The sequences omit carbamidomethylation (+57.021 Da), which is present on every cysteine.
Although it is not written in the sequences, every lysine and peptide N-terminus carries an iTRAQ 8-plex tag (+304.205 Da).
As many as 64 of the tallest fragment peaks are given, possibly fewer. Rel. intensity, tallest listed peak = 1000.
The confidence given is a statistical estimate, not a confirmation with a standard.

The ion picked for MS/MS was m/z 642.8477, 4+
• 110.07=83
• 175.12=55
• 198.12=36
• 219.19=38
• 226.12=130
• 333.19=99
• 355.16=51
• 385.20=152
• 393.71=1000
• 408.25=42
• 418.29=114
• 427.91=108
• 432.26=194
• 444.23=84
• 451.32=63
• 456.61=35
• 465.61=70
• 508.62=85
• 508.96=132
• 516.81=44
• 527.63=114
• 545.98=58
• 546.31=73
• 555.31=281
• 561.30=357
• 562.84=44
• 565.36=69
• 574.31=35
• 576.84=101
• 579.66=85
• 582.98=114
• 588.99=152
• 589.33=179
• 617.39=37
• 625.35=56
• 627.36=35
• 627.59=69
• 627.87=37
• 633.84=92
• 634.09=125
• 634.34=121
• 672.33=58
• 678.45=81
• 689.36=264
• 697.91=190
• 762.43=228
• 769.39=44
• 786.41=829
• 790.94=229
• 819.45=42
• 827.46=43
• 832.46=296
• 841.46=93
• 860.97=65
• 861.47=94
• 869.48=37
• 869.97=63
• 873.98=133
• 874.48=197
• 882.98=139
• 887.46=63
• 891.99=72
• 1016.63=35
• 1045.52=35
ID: IFLHSLHELEGTTPQEVSAR
Match confidence: 0.99
Alternatives: none
Chemical formula: C107[13C]7H182N31[15N]O35
Calculated mass: 2567.3651 Da
Mass error: -1.3 ppm
Bonds covered: 16 of 19
Protein match: Acetyl-coa carboxylase (ACC1, B7G7S4)
Location: 1268-1287
Species: Phaeodactylum tricornutum
Residues whose order the peaks leave open: S5-H7, S18-A19
Identified fragments:
  175.12 y1
  333.19 y3
  432.26 y4
  561.30 y5
  689.36 y6
  786.41 y7
  393.71 y7(2+)
  887.46 y8
  444.23 y8(2+)
  1045.52 y10
  418.29 b1
  565.36 b2
  678.45 b3
  408.25 b4(2+)
  576.84 b7(2+)
  427.91 b8(3+)
  697.91 b9(2+)
  465.61 b9(3+)
  762.43 b10(2+)
  508.62 b10(3+)
  790.94 b11(2+)
  527.63 b11(3+)
  841.46 b12(2+)
  891.99 b13(2+)
  672.33 y6-NH3
  769.39 y7-NH3
  385.20 y7-NH3(2+)
  832.46 b12-H2O(2+)
  882.98 b13-H2O(2+)
  198.12 int(PQ-CO)
  226.12 int(PQ)
  355.16 int(PQE)
  110.07 imm. H
  508.96 b10(3+) M+1

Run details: Species sampled: Phaeodactylum tricornutum. Sample conditions: material: cells. Digested with trypsin. The peptides were measured on LTQ Orbitrap Velos.